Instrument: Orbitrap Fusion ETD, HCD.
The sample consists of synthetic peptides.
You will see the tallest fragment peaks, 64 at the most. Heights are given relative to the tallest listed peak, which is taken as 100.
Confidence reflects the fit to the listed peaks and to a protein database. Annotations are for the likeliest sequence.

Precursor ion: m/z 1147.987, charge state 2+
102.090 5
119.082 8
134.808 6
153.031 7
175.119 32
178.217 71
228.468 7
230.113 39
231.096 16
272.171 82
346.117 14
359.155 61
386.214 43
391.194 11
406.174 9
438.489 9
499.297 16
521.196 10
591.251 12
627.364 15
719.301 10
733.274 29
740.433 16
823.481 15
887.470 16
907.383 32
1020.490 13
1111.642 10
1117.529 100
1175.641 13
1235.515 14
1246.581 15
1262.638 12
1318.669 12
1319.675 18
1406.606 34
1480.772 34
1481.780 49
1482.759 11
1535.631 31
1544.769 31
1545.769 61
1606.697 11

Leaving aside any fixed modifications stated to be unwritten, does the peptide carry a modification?
The answer is yes: carbamidomethylation on C4, carbamidomethylation on C9 and carbamidomethylation on C14.

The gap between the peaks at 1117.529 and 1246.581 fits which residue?
Peak-to-peak difference 129.052; matches glutamate (E), residue mass 129.043.

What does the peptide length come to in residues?
Number of residues: 19.

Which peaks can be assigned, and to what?
y9: 1117.529
y11: 1406.606
y1: 175.119
y7: 907.383
y12: 1535.631
b2: 231.096
y10: 1246.581
internal C[Carbamidomethyl]NA: 346.117
y8: 1020.490
y13: 1606.697
y3: 391.194

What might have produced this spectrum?
1. TEIC[Carbamidomethyl]NAAEC[Carbamidomethyl]EPLNC[Carbamidomethyl]ELSER - very strong

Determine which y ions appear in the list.
y1, y3, y7, y8, y9, y10, y11, y12 and y13.

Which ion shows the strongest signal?
Peak m/z 1117.529 -> y9: the last 9 residues (PLNCELSER), charge 1+.

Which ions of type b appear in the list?
b2.